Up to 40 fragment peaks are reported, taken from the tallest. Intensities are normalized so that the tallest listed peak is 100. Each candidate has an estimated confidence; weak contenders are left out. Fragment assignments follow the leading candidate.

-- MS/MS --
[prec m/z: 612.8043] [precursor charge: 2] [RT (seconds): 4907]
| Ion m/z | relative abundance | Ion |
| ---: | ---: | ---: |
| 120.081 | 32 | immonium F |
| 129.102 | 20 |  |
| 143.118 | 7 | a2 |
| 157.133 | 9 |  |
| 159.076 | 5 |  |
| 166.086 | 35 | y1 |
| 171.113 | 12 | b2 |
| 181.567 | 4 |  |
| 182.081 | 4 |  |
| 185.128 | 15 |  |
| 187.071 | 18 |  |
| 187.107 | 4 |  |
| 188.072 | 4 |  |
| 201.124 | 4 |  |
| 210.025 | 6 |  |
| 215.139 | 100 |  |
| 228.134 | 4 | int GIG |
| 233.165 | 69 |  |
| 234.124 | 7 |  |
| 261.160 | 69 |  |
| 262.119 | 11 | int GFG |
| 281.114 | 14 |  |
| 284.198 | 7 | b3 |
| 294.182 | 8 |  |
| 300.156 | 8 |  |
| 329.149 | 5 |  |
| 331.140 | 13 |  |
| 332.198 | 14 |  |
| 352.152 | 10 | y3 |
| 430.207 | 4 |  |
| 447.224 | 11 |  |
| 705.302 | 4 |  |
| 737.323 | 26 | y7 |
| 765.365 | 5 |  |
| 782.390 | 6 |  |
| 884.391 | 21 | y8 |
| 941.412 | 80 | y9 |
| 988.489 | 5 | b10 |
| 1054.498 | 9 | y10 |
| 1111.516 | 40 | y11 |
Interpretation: IGIGFGDRGDAF (99%)
Modified residues: none
Elemental formula: C55H81N15O17
Precursor error: +0.5 ppm
Intensity explained: 41%
Backbone bonds with an ion: 8 of 11
Residues whose order the peaks leave open: G6-G9

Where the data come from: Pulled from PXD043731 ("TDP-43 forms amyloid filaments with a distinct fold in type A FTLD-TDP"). In terms of species, the sample is from Homo sapiens. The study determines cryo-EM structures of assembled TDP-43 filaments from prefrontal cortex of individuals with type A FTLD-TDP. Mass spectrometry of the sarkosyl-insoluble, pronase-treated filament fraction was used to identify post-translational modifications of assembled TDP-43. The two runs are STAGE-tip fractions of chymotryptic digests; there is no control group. Digestion protease: chymotrypsin. Run on Orbitrap Eclipse, fragmented with HCD.